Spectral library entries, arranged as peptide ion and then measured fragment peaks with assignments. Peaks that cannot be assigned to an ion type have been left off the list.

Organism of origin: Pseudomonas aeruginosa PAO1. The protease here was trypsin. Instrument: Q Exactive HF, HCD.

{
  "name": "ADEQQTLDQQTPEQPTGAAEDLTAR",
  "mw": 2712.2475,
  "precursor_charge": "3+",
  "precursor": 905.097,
  "mz_values": [171.113, 175.119, 187.071, 199.107, 227.102, 230.113, 240.097, 257.124, 258.108, 316.113, 327.166, 347.203, 355.161, 372.152, 444.171, 456.208, 460.288, 473.198, 551.280, 572.230, 575.314, 606.303, 615.309, 655.265, 673.278, 687.329, 704.357, 719.351, 719.846, 728.356, 768.351, 775.394, 778.880, 786.362, 846.433, 901.388, 903.453, 1004.500, 1011.439, 1029.448, 1083.543, 1101.552, 1140.485, 1157.504, 1212.588, 1229.610, 1240.541, 1241.536, 1258.553, 1438.684, 1455.705, 1556.757],
  "intensity_values": [3, 3, 4, 7, 12, 3, 4, 4, 6, 4, 5, 4, 38, 3, 7, 6, 5, 10, 34, 12, 5, 10, 5, 5, 10, 4, 8, 6, 10, 43, 10, 17, 15, 11, 7, 7, 20, 11, 3, 7, 7, 100, 3, 7, 4, 7, 7, 8, 16, 3, 24, 3],
  "label": ["internal TP-28", "y(1)", "b(2)", "internal TP", "internal PE", "internal QT", "internal EQ-18", "internal QQ", "internal EQ", "b(3)", "internal QTP", "y(3)", "internal PEQ", "internal DQQ", "b(4)", "internal QTPE", "y(4)", "internal DQQT", "y(11)(2+)", "b(5)", "y(5)", "y(12)-18(2+)", "y(12)(2+)", "b(6)-18", "b(6)", "y(6)-17", "y(6)", "y(14)-18(2+)", "y(14)-17(2+)", "y(14)(2+)", "b(7)-18", "y(7)", "y(15)(2+)", "b(7)", "y(8)", "b(8)", "y(9)", "y(10)", "b(9)-18", "b(9)", "y(11)-18", "y(11)", "b(10)-17", "b(10)", "y(12)-17", "y(12)", "b(11)-18", "b(11)-17", "b(11)", "y(14)-17", "y(14)", "y(15)"]
}
Estimated confidence: very strong

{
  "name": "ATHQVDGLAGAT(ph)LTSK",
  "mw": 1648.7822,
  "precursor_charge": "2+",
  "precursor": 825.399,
  "mz_values": [110.071, 129.102, 130.086, 147.113, 234.145, 239.114, 266.124, 292.140, 310.151, 335.192, 438.209, 448.276, 480.219, 509.281, 531.313, 537.277, 602.352, 652.305, 659.372, 690.367, 709.328, 730.411, 739.356, 757.349, 776.410, 789.882, 794.420, 816.394, 816.893, 822.410, 828.385, 893.447, 900.516, 950.475, 998.491, 1015.542, 1021.504, 1104.545, 1113.518, 1212.586, 1217.628, 1242.668, 1323.623, 1340.650],
  "intensity_values": [19, 8, 3, 7, 15, 3, 15, 7, 28, 16, 33, 9, 3, 4, 9, 26, 4, 16, 11, 29, 5, 11, 22, 9, 100, 3, 3, 9, 13, 12, 9, 12, 12, 3, 14, 21, 7, 6, 16, 14, 5, 10, 8, 4],
  "label": ["immonium H", "y(1)-18", "y(1)-17", "y(1)", "y(2)", "internal TH", "internal HQ", "b(3)-18", "b(3)", "y(3)", "b(4)", "y(4)", "internal HQVD", "a(5)", "y(5)-98", "b(5)", "y(6)-98", "b(6)", "y(7)-98", "y(14)-98(2+)", "b(7)", "y(8)-98", "y(14)(2+)", "y(7)", "precursor-98(2+)", "y(15)(2+)", "a(8)", "precursor-18(2+)", "precursor-17(2+)", "b(8)", "y(8)", "b(9)", "y(10)-98", "b(10)", "y(10)", "y(11)-98", "b(11)", "b(12)-98", "y(11)", "y(12)", "b(13)-98", "y(13)-98", "y(13)-17", "y(13)"]
}
Estimated confidence: very strong

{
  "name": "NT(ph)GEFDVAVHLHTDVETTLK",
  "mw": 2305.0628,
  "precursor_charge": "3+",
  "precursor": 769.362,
  "mz_values": [110.071, 120.081, 129.102, 130.086, 147.113, 198.087, 255.108, 260.197, 296.064, 384.151, 462.292, 482.129, 522.272, 578.814, 583.284, 646.247, 647.342, 690.403, 696.879, 732.396, 736.702, 781.929, 805.429, 839.444, 906.477, 912.977, 968.491, 977.502, 978.001, 1006.009, 1043.535, 1047.519, 1156.618, 1293.682],
  "intensity_values": [11, 12, 11, 6, 14, 29, 12, 6, 10, 18, 4, 9, 5, 5, 4, 4, 14, 6, 9, 22, 100, 25, 5, 28, 12, 55, 5, 10, 15, 31, 19, 7, 7, 8],
  "label": ["immonium H", "immonium F", "y(1)-18", "y(1)-17", "y(1)", "b(2)-98", "b(3)-98", "y(2)", "b(2)", "b(4)-98", "y(4)", "b(4)", "y(9)(2+)", "y(10)(2+)", "b(11)-98(2+)", "b(6)-98", "y(11)(2+)", "y(6)", "y(12)(2+)", "y(13)(2+)", "precursor-98(3+)", "y(14)(2+)", "y(7)", "y(15)(2+)", "y(8)", "y(16)(2+)", "y(17)-18(2+)", "y(17)(2+)", "y(17)(2+) isotope", "y(18)(2+)", "y(9)", "y(19)-98(2+)", "y(10)", "y(11)"]
}
Estimated confidence: very strong